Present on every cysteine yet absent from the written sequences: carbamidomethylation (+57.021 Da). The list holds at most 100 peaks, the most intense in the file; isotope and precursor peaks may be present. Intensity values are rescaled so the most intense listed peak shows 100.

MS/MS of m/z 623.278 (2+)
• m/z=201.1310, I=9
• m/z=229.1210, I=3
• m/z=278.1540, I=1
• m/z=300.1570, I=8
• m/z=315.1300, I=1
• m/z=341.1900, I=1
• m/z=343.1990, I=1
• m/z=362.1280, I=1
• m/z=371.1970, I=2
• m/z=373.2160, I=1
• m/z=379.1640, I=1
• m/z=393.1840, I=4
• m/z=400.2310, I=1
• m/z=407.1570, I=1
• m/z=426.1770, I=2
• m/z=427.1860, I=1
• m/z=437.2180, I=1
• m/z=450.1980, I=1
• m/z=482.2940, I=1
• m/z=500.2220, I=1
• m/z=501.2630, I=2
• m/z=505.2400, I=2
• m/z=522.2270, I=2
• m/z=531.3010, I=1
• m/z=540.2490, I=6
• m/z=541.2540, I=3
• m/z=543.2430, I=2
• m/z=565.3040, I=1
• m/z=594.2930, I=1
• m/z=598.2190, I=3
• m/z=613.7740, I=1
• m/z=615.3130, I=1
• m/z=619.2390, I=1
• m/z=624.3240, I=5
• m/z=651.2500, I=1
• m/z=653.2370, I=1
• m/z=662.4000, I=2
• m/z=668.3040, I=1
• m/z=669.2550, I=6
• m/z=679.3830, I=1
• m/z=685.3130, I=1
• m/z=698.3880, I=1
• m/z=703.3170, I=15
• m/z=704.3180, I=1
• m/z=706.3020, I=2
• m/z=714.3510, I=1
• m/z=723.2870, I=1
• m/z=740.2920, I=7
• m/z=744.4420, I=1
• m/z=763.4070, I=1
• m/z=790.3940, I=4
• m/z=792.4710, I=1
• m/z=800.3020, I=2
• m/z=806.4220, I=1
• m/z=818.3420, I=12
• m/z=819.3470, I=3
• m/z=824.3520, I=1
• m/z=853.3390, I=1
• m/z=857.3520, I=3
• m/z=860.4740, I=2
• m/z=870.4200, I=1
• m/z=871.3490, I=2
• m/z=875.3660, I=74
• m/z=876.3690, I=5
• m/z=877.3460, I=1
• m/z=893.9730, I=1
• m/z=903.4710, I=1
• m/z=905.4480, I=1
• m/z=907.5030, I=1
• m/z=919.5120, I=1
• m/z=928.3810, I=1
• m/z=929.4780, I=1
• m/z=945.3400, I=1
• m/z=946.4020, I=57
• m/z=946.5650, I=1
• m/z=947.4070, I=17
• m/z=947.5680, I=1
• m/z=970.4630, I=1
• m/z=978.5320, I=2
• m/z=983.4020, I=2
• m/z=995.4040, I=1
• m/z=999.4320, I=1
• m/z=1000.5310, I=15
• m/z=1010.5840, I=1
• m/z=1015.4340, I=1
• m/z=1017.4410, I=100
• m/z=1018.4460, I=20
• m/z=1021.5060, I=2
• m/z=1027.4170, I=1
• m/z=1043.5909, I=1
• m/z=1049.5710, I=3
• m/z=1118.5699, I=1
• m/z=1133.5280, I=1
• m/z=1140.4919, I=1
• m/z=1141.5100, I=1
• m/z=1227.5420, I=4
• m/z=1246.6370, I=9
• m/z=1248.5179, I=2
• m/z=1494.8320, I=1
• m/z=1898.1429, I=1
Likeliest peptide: DIAAGDYFDMK
Est. probability: 99%
Mods: none; Bond coverage: 8 of 10; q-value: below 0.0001; Measured neutral mass: 1244.541 Da; Order not fixed by the main ion series: D1-I2, M10-K11
Fragment matches:
b2 229.1210
y2 278.1540
b3 300.1570
int AAGD 315.1300
a4 343.1990
b4 371.1970
y3 393.1840
int AGDY 407.1570
y9-18^2 500.2220
y4 540.2490
y4+i 541.2540
b6 543.2430
y5-18 685.3130
y5 703.3170
y5+i 704.3180
b7 706.3020
y6 818.3420
y6+i 819.3470
y7-18 857.3520
y7 875.3660
y7+i 876.3690
y8-18 928.3810
y8 946.4020
y8+i 947.4070
y9-18 999.4320
y9 1017.4410
y9+i 1018.4460

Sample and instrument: The sample was obtained from Phytophthora nicotianae. Sample details: material: zoospore flagella membrane fraction; time: zoospore stage; medium: V8 liquid medium, then 2% water agar for 7 days, zoospores released in water; extract: membrane-enriched (Mem-PER), SDS-PAGE gel band in-gel tryptic digest. Proteolysis: trypsin. Instrument: timsTOF Pro.